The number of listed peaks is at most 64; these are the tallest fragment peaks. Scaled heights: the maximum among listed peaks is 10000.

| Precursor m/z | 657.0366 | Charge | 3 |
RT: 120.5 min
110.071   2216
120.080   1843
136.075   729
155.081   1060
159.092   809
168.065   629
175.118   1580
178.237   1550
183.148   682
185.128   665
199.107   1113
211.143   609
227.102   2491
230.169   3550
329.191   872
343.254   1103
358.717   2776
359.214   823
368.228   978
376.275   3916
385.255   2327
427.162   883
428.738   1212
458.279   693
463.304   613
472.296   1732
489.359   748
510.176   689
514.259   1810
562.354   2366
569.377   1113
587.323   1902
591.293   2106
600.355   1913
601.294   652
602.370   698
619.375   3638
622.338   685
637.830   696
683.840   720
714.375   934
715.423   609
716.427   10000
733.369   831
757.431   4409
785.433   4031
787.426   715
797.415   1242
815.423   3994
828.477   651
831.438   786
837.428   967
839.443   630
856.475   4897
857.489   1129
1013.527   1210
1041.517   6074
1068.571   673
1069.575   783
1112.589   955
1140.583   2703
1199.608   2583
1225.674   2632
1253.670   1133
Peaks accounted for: 716.427 [y4], 1041.517 [b9], 815.423 [b7], 376.275 [y1], 619.375 [y3], 230.169 [tag ion], 358.717 [y4++], 1140.583 [b10], 1225.674 [a11], 562.354 [y2], 514.259 [b4], 797.415 [b14++], 1013.527 [a9], 1253.670 [b11], 1112.589 [a10], 714.375 [b6], 159.092 [W immonium], 787.426 [a7], 601.294 [b5]
Best match: RELDSITPEVLPGWK[TMT6plex]
Confidence: very high
Calculated mass: 1968.0883 Da
Error: -0.2 ppm
Share of listed intensity explained: 46%
Backbone bonds with an ion: 10 of 14
From protein: MICOS complex subunit MIC60 (IMMT, A0ABI7VZU1)
Location: 370-384
Organism: Felis catus
Neutral mass: 1968.088 Da
Residues the ladder does not order: R1-D4, P8-E9

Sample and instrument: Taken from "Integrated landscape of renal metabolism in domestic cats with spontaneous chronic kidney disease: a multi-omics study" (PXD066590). The sample derives from Felis catus. The sample: material: kidney cortex. Digestion was done with trypsin. Measurements were performed with Orbitrap Fusion Lumos as the instrument.